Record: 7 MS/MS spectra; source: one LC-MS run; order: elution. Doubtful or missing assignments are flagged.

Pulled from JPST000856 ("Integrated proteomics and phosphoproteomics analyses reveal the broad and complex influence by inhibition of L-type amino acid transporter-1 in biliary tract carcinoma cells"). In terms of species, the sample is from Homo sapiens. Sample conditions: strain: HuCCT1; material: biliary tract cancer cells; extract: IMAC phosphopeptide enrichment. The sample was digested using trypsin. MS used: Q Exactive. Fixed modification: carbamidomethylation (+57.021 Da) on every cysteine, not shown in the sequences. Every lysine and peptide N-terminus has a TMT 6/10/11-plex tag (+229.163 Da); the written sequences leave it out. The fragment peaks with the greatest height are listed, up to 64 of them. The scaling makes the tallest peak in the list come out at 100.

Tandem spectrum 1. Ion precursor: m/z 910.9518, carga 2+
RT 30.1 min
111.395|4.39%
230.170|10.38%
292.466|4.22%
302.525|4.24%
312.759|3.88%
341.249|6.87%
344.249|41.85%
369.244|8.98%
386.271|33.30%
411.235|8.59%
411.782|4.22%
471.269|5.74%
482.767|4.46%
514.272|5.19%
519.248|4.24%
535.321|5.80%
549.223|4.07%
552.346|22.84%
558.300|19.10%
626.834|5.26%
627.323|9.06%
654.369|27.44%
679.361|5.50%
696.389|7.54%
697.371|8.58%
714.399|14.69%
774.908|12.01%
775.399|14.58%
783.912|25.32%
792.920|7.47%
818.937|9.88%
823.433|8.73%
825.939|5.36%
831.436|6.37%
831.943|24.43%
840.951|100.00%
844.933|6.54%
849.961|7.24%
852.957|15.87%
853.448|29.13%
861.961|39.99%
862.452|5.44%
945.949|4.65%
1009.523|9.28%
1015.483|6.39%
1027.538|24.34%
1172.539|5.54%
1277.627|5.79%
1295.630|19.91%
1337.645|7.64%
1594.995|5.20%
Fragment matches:
471.27  y5
714.40  y7 +SR
386.27  b1 +R
696.39  y7-H2O
697.37  y7-NH3
1337.65  y14-H3PO4
552.35  b3-H3PO4
1009.52  b8-H3PO4
626.83  b10-H3PO4++
774.91  b14-H3PO4++
861.96  parent-H3PO4++
230.17  whole tag
Ranking:
- RPS(+79.97)PTSGDSRPAAGR: unlikely, 35%
- RPSPTSGDS(+79.97)RPAAGR: unlikely, 30%
- RPSPTS(+79.97)GDSRPAAGR: unlikely, 10%
- RPSPT(+79.97)SGDSRPAAGR: unlikely, 10%
The fragments leave the site open.
Source protein: RNA exonuclease 1 homolog (REXO1, Q8N1G1)
Observed mass: 1819.889 Da

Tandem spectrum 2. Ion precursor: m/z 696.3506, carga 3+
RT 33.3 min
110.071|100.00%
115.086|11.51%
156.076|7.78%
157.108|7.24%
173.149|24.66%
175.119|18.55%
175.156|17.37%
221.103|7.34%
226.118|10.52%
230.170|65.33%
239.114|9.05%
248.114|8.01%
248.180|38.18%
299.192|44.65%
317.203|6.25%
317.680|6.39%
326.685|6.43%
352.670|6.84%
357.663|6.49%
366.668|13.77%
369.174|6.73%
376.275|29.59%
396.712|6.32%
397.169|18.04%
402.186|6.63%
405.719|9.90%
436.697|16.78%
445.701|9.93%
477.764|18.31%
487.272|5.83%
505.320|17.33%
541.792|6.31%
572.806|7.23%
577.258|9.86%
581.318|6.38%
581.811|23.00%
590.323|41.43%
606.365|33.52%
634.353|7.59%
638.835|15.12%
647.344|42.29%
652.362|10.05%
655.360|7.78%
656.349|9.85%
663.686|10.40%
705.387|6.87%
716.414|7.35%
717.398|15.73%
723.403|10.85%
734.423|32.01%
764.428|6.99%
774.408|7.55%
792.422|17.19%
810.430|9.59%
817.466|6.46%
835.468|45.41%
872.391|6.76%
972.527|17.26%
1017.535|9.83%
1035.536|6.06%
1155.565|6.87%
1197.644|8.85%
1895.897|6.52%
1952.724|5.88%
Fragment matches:
376.28  y1 +K
505.32  y2 +E
606.37  y3 +T
734.42  y4 +Q
835.47  y5 +T
972.53  y6 +H
1197.64  y8 +PQ
397.17  b1 +S(+79.97)
366.67  b4++ +PTH
402.19  b5++ +A
445.70  b6++ +S
716.41  y4-H2O
717.40  y4-NH3
817.47  y5-H2O
477.76  y6-H2O++
541.79  y7-H2O++
590.32  y8-H2O++
577.26  b3-H2O
634.35  b4-H3PO4
317.68  b4-H3PO4++
357.66  b4-H2O++
705.39  b5-H3PO4
792.42  b6-H3PO4
872.39  b6-H2O
396.71  b6-H3PO4++
436.70  b6-H2O++
1017.54  b8-H3PO4
369.17  a1
663.69  parent-H3PO4+++
221.10  internal-TH-H2O
226.12  internal-PQ
239.11  internal-TH
110.07  Imm-H
230.17  whole tag
Ranking:
- S(+79.97)PTHASPQHTQTEK: confident, 99%
Source protein: Bridge-like lipid transfer protein family member 3B (BLTP3B, A0JNW5)
Observed mass: 2086.030 Da

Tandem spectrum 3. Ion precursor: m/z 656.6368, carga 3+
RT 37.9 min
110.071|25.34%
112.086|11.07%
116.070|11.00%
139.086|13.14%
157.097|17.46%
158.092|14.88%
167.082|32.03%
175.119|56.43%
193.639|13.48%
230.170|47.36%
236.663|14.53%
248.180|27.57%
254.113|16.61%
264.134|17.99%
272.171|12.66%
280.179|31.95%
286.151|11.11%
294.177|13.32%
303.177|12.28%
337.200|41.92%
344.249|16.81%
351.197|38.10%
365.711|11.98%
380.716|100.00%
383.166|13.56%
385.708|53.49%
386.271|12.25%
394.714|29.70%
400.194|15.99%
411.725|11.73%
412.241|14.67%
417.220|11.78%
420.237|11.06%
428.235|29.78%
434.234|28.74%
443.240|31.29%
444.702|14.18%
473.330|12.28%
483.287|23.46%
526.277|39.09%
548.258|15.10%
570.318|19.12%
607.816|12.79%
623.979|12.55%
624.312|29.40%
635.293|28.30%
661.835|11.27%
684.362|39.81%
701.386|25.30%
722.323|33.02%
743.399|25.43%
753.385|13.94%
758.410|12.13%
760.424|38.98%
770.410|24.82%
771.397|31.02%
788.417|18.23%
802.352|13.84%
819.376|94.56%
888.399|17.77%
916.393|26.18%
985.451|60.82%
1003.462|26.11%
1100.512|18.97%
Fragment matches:
175.12  y1 +R
303.18  y2 +Q
417.22  y3 +N
548.26  y4 +M
635.29  y5 +S
722.32  y6 +S
819.38  y7 +P
386.27  b1 +R
193.64  b1++
294.18  b3++ +NS
701.39  b4 +N
351.20  b4++
788.42  b5 +S
394.71  b5++
443.24  b6++ +P
158.09  y1-NH3
286.15  y2-NH3
400.19  y3-NH3
802.35  y7-NH3
888.40  y8-H3PO4
444.70  y8-H3PO4++
985.45  y9-H3PO4
483.29  b2-NH3
570.32  b3-NH3
684.36  b4-NH3
770.41  b5-H2O
771.40  b5-NH3
385.71  b5-H2O++
434.23  b6-H2O++
526.28  b8-H3PO4++
661.84  b11-H3PO4++
760.42  a5
623.98  parent-H3PO4+++
112.09  Imm-R-NH3
230.17  whole tag
Ranking:
- RNSNSPPS(+79.97)PSSMNQR: probable, 85%
- RNSNS(+79.97)PPSPSSMNQR: unlikely, 15%
The fragments leave the site open.
Source protein: Interferon regulatory factor 2-binding protein 2 (IRF2BP2, Q7Z5L9)
Observed mass: 1966.889 Da

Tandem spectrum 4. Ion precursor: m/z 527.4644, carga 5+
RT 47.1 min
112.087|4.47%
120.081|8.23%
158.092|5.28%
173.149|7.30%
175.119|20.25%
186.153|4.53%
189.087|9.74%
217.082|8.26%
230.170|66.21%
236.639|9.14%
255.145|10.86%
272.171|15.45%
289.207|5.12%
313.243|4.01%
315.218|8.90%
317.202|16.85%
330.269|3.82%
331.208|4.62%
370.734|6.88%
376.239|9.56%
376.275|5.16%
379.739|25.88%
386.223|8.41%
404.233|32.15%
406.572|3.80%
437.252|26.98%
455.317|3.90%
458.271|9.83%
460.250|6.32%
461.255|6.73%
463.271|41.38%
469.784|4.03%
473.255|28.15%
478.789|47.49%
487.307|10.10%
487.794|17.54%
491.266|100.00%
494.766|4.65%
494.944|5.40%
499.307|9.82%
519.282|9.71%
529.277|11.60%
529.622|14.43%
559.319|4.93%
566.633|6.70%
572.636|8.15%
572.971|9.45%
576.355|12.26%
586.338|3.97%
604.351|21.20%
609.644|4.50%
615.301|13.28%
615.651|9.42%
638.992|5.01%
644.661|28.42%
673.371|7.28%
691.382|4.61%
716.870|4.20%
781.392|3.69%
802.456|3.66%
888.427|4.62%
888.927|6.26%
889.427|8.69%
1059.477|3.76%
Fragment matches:
175.12  y1 +R
272.17  y2 +P
315.22  y3++ +K
379.74  y4++ +E
437.25  y5++ +D
494.77  y6++ +D
317.20  b1 +S
404.23  b2 +S
491.27  b3 +S
604.35  b4 +I
691.38  b5 +S
158.09  y1-NH3
255.15  y2-NH3
370.73  y4-H2O++
529.28  y7-H3PO4++
615.30  y9-H3PO4++
386.22  b2-H2O
473.26  b3-H2O
586.34  b4-H2O
673.37  b5-H2O
889.43  b13-H3PO4++
289.21  a1
376.24  a2
463.27  a3
576.36  a4
189.09  internal-SE-CO
217.08  internal-SE
455.32  internal-KP
487.31  internal-EK
112.09  Imm-R-NH3
230.17  whole tag
Ranking:
- SSSISEEKGDS(+79.97)DDEKPR: confident, 99%
Source protein: Apoptotic chromatin condensation inducer in the nucleus (ACIN1, Q9UKV3)
Observed mass: 2632.286 Da

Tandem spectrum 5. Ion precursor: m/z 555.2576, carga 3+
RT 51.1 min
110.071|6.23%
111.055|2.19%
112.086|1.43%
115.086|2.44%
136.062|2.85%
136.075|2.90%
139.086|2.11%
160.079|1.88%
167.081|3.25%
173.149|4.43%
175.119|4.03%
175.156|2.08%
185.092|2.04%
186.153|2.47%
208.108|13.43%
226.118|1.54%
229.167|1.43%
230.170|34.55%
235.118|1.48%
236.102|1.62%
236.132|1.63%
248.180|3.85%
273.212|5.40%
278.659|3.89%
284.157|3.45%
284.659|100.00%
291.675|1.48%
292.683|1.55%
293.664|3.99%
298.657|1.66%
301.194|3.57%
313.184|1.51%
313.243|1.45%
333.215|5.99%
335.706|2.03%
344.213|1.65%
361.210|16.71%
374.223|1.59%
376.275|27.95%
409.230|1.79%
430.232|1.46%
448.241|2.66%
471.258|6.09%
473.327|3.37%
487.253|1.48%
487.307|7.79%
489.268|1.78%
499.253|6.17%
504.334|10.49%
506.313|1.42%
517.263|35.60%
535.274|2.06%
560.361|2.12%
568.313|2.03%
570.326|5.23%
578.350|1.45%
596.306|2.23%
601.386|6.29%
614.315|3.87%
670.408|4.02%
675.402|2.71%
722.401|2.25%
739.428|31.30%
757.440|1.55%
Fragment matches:
376.28  y1 +K
504.33  y2 +Q
601.39  y3 +P
301.19  y3++
361.21  b1 +M
448.24  b2 +S
487.31  y2-NH3
292.68  y3-NH3++
670.41  y4-H3PO4
335.71  y4-H3PO4++
757.44  y5-H3PO4
430.23  b2-H2O
517.26  b3-H3PO4
614.32  b4-H3PO4
333.22  a1
230.17  whole tag
Ranking:
- MSS(+79.97)PPSS(+79.97)PQK: probable, 85%
- MSSPPS(+79.97)S(+79.97)PQK: unlikely, 10%
The fragments leave the site open.
Source protein: Fibronectin type-III domain-containing protein 3A (FNDC3A, Q9Y2H6)
Observed mass: 1662.751 Da

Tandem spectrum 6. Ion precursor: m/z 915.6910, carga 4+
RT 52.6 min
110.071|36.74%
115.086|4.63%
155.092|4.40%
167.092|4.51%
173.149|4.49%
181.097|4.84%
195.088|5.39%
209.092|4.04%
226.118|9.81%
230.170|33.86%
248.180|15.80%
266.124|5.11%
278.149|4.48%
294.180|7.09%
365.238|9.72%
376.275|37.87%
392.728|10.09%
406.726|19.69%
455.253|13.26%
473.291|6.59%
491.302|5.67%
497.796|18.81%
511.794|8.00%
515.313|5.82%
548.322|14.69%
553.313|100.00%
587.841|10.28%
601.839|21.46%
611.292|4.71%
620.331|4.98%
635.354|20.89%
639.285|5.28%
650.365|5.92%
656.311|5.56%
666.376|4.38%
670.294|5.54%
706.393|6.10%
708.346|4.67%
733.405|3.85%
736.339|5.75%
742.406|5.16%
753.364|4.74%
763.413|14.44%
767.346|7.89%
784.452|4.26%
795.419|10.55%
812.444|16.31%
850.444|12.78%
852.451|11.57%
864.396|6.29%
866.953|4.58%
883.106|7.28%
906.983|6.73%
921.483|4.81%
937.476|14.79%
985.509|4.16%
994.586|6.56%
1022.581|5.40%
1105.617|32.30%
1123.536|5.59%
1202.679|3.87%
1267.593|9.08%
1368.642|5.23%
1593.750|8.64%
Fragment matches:
376.28  y1 +K
491.30  y2 +D
548.32  y3 +G
635.35  y4 +S
706.39  y5 +A
763.41  y6 +G
850.44  y7 +S
937.48  y8 +S
1123.54  y10 +GE
1267.59  y12 +GS
1368.64  y13 +T
1593.75  y15 +PQ
515.31  b2 +ER
812.44  b5 +PAE
406.73  b5++
455.25  b6++ +P
1022.58  b7 +L
511.79  b7++
473.29  y2-H2O
666.38  b4-NH3
795.42  b5-NH3
1105.62  b8-H3PO4
553.31  b8-H3PO4++
1202.68  b9-H3PO4
601.84  b9-H3PO4++
650.37  b10-H3PO4++
742.41  b12-H3PO4++
852.45  b14-H3PO4++
784.45  a5
994.59  a7
167.09  internal-GH-CO
195.09  internal-GH
226.12  internal-QP
266.12  internal-HQ
639.29  internal-PPSYGH
670.29  internal-PSYGHQ
110.07  Imm-H
230.17  whole tag
Ranking:
- ERPAEPLT(+79.97)PPPSYGHQPQTGSGESSGASGDK: confident, 99%
Source protein: Transforming growth factor beta-1-induced transcript 1 protein (TGFB1I1, O43294)
Observed mass: 3658.735 Da

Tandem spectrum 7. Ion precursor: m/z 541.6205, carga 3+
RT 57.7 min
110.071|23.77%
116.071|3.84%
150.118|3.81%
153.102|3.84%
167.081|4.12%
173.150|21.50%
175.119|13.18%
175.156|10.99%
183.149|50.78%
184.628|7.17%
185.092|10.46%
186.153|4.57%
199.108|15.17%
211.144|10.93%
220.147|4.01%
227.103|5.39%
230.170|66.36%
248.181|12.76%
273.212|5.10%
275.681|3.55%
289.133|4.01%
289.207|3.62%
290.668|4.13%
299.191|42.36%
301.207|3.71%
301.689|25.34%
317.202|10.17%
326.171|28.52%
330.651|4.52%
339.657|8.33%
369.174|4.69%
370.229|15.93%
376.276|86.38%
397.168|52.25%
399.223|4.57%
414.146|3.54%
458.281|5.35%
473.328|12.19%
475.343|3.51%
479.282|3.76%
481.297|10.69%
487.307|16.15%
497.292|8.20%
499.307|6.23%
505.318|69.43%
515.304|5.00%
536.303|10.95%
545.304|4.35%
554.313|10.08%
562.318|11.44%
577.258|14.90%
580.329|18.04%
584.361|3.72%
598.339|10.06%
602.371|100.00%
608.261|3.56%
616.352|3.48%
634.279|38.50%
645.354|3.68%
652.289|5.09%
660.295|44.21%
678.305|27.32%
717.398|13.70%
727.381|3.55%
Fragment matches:
376.28  y1 +K
505.32  y2 +E
602.37  y3 +P
301.69  y3++
717.40  y4 +D
397.17  b1 +S(+79.97)
487.31  y2-H2O
584.36  y3-H2O
497.29  b3-H3PO4
577.26  b3-H2O
598.34  b4-H3PO4
678.31  b4-H2O
369.17  a1
183.15  internal-PI-CO
199.11  internal-PT
211.14  internal-PI
227.10  internal-PE
326.17  internal-PID
230.17  whole tag
Ranking:
- S(+79.97)PTTPIDPEK: likely, 65%
- SPTT(+79.97)PIDPEK: unlikely, 35%
The fragments leave the site open.
Source protein: Calmodulin-regulated spectrin-associated protein 2 (CAMSAP2, Q08AD1)
Observed mass: 1621.840 Da